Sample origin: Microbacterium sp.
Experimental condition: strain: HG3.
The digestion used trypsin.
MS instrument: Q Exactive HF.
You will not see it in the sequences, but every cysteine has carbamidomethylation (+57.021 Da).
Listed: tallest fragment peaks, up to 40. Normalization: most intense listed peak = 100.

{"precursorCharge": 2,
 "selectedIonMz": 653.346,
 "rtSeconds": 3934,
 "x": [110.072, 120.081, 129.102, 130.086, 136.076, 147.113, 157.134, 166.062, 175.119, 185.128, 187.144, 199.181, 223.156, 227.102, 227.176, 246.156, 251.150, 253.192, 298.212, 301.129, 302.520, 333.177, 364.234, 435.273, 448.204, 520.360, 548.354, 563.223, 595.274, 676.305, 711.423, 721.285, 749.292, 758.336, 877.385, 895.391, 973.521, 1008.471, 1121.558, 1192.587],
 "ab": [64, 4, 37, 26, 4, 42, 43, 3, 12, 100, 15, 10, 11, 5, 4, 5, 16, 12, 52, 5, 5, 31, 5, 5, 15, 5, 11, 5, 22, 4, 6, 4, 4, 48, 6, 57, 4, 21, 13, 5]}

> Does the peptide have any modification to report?
No.

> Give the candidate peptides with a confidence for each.
IALLHYFDGEK
Certainty: almost certain
Other candidates: none

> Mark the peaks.
m/z 110.072: imm. H
m/z 120.081: imm. F
m/z 129.102: y1-18
m/z 130.086: y1-17
m/z 136.076: imm. Y
m/z 147.113: y1
m/z 157.134: a2
m/z 185.128: b2
m/z 199.181: internal-LL-28
m/z 223.156: internal-LH-28
m/z 227.176: internal-LL
m/z 251.150: internal-LH
m/z 298.212: b3
m/z 301.129: internal-HY
m/z 333.177: y3
m/z 364.234: internal-LLH
m/z 435.273: internal-ALLH
m/z 448.204: y4
m/z 520.360: a5
m/z 548.354: b5
m/z 563.223: internal-HYFD
m/z 595.274: y5
m/z 711.423: b6
m/z 758.336: y6
m/z 877.385: y7-18
m/z 895.391: y7
m/z 973.521: b8
m/z 1008.471: y8
m/z 1121.558: y9
m/z 1192.587: y10

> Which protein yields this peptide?
50S ribosomal protein L2 (rplB, A0ACD4B3S3, Microbacterium maritypicum), residues 92 to 102.

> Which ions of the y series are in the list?
y1, y3, y4, y5, y6, y7, y8, y9 and y10.